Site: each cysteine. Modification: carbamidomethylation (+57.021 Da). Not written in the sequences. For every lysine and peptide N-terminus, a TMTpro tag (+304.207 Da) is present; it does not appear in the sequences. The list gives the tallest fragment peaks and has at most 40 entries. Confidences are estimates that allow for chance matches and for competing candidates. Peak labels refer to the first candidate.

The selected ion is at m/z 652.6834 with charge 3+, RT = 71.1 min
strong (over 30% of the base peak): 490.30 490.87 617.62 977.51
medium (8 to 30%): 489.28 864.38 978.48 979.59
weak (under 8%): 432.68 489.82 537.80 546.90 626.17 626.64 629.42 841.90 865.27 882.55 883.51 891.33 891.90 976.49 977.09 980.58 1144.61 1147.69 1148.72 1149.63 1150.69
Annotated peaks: 489.28 -> b6++, 490.30 -> y9++, 546.90 -> y10++, 629.42 -> y5, 864.38 -> b5, 865.27 -> b5 M+1, 882.55 -> y8, 883.51 -> y8 M+1, 977.51 -> b6, 978.48 -> b6 M+1, 979.59 -> y9, 980.58 -> y9 M+1
Candidate: EEGDELPPGVNQLVR
P(correct): 0.90
Mods: only the fixed ones | Formula: C78[13C]7H139N21[15N]2O29 | Calculated monoisotopic mass: 1955.0285 Da | Precursor error: -0.0 ppm | Cleavages seen: 4 of 14 | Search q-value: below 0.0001 | Protein match: DNA-directed RNA polymerase subunit beta (rpoB, A0A291QE99) | Residues: 842-856

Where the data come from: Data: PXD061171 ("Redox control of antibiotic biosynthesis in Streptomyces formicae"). Sample origin: Streptomyces formicae. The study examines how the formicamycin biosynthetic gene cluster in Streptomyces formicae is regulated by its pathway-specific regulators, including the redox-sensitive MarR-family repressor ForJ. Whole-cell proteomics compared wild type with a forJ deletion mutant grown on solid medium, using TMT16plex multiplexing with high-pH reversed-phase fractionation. Experimental condition: material: whole-cell biomass; medium: SFM agar; time: 5 days growth. Proteolysis: trypsin. The mass spectrometer used was Orbitrap Eclipse, with CID as the fragmentation method. Fragment m/z values are accurate only to about 0.5.